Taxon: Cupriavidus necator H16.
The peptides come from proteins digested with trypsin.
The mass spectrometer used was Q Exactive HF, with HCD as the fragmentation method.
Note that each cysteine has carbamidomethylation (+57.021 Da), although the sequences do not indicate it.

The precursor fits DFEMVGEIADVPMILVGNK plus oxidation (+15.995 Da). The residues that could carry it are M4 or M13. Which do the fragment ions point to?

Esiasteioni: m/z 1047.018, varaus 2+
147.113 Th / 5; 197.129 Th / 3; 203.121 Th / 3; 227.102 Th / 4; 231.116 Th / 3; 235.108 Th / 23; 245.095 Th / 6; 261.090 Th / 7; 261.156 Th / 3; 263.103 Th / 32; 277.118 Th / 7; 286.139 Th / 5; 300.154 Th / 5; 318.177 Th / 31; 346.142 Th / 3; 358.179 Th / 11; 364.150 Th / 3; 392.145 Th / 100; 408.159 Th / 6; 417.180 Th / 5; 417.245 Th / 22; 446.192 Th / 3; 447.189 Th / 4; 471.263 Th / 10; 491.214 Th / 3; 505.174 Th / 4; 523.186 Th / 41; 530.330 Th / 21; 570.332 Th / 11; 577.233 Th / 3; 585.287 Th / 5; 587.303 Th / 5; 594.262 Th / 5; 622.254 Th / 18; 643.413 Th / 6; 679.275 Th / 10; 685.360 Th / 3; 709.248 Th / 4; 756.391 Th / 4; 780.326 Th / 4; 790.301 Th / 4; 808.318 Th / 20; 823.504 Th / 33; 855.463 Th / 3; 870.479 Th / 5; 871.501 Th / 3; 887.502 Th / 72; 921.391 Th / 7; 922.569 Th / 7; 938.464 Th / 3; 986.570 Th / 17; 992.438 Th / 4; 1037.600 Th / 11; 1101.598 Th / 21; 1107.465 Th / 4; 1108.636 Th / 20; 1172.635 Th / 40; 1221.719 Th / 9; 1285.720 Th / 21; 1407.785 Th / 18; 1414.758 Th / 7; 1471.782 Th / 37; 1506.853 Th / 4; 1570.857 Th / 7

A modification at M13 accounts for b4 at 523.186, y8 at 887.502 and y11 at 1172.635, whereas one at M4 does not. The position is M13, as in DFEMVGEIADVPM[Oxidation]ILVGNK.

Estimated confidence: confident
Peak identities:
147.113 y1
197.129 int. VP
203.121 int. MV-CO
231.116 int. MV
235.108 a2
245.095 b2-H2O
261.090 int. EM
261.156 y2
263.103 b2
277.118 int. FE
286.139 int. VGE
300.154 int. GEI
318.177 y3
358.179 int. PM[Oxidation]I
364.150 a3
392.145 b3
408.159 int. FEM
417.180 int. EMVG
417.245 y4
471.263 int. PM[Oxidation]IL
505.174 b4-H2O
523.186 b4
530.330 y5
570.332 int. PM[Oxidation]ILV
594.262 a5
622.254 b5
643.413 y6
679.275 b6
780.326 a7
790.301 b7-H2O
808.318 b7
823.504 y8-CH4SO
870.479 y8-NH3
887.502 y8
922.569 y9-CH4SO
986.570 y9
992.438 b9
1037.600 y10-CH4SO
1101.598 y10
1107.465 b10
1108.636 y11-CH4SO
1172.635 y11
1221.719 y12-CH4SO
1285.720 y12
1407.785 y14-CH4SO
1414.758 y13
1471.782 y14
1506.853 y15-CH4SO
1570.857 y15